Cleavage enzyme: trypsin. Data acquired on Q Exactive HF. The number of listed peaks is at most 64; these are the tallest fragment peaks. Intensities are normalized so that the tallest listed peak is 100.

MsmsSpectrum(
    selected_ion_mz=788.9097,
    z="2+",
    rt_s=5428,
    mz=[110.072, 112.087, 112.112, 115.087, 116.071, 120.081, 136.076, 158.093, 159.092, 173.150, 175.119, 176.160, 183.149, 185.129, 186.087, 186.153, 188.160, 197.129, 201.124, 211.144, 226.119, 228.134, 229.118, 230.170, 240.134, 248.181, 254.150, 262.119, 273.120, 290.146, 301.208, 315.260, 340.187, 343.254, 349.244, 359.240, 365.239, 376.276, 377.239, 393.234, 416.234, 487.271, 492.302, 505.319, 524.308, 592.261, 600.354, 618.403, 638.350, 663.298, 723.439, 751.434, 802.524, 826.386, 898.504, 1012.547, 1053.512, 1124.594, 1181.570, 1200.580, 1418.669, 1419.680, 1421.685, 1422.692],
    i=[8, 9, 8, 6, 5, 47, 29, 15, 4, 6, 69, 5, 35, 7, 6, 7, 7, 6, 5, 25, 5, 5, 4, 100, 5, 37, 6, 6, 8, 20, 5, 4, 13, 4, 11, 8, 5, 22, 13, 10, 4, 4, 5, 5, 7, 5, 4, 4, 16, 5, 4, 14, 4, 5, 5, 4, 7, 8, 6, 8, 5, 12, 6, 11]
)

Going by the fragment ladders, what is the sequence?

For the precursor at m/z 788.9097 in charge state 2+, the neutral mass is 1575.805 Da.

Stepping through the y ions from the C-terminus, beginning from water plus a proton (19.018):
y1 175.119: +156.101 = R
y2 290.146: +115.027 = D
y(n) 826.386: +536.240 = residues left unassigned
y(n) 1053.512: +227.126 = tentatively A + R, or L/I + N, or Q + V, order unknown
y(n) 1200.580: +147.068 = F
From the last y ion up to MH+: 376.23 = F with the terminal +229.16

From a start of one proton (1.007), the b ions read from the N-terminal end:
b1 377.239: +376.232 = F with the terminal +229.16
b2 524.308: +147.069 = F
b3 638.350: +114.042 = N
b4 751.434: +113.084 = L/I
b5 898.504: +147.070 = F
b6 1012.547: +114.043 = N

b 1012.547 plus y 290.146 differs from the neutral mass plus two protons by 275.13 = tentatively F + Q, order unknown

Putting the steps together: [TMT6plex]-FFNLFN{275.13}DR. This is not a full sequence. Read L as L or I.

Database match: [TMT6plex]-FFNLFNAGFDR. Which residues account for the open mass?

275.13: AGF, 275.127 by calculation
Whole peptide: calculated 1575.804 Da, measured 1575.805.

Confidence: 0.99
Matched peaks: 230.170 (tag ion), 175.119 (y1), 120.081 (F immonium), 290.146 (y2), 638.350 (b3), 158.093 (y1-17), 751.434 (b4), 377.239 (b1), 349.244 (a1), 112.087 (R-17 immonium), 273.120 (y2-17), 1200.580 (y10), 524.308 (b2), 1053.512 (y9), 826.386 (y7), 898.504 (b5), 1012.547 (b6), 723.439 (a4)